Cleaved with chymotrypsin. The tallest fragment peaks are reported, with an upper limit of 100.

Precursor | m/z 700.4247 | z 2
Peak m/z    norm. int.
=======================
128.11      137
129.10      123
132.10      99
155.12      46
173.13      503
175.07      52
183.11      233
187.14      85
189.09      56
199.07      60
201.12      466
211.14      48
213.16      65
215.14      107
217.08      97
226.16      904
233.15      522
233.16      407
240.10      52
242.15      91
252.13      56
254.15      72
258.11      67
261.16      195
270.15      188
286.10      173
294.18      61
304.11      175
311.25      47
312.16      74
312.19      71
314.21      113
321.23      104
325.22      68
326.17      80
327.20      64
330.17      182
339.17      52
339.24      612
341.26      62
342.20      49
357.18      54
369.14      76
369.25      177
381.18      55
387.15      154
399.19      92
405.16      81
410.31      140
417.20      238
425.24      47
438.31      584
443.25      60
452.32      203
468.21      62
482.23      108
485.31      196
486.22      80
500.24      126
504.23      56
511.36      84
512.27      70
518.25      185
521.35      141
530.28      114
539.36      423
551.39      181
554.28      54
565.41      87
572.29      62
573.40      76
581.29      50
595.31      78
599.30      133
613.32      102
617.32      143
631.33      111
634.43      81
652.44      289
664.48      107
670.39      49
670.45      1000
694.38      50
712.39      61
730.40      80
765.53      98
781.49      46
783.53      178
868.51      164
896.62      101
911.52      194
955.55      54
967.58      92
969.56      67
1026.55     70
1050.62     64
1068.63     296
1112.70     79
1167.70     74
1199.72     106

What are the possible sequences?
VTSSELLPKIVTL
Probability correct: 99%

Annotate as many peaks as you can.
y1	132.10
a2	173.13
b2-H2O	183.11
b2	201.12
y2-H2O	215.14
y2	233.15
b3-H2O	270.15
int(SSE-H2O)	286.10
int(SSE)	304.11
int(SEL-H2O)	312.16
y3-H2O	314.21
int(SEL)	330.17
int(LPK)	339.24
int(KIV)	341.26
b4-H2O	357.18
int(TSSE)	405.16
int(SSEL)	417.20
int(PKIV)	438.31
int(SELL)	443.25
int(LLPK)	452.32
b5-H2O	486.22
b5	504.23
int(PKIVT)	539.36
y5	573.40
b6-H2O	599.30
b6	617.32
y6-H2O	652.44
y6	670.45
b7-H2O	712.39
b7	730.40
y7-H2O	765.53
y7	783.53
y8	896.62
b9	955.55
b10-H2O	1050.62
b10	1068.63
y10	1112.70
b11	1167.70
y11	1199.72

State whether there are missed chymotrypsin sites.
1, namely after L6.

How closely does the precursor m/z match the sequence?
Calc. m/z 700.4240, error +1.0 ppm.

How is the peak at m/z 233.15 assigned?
m/z 233.15 is identified as y2, representing the last 2 residues (TL), charge 1+.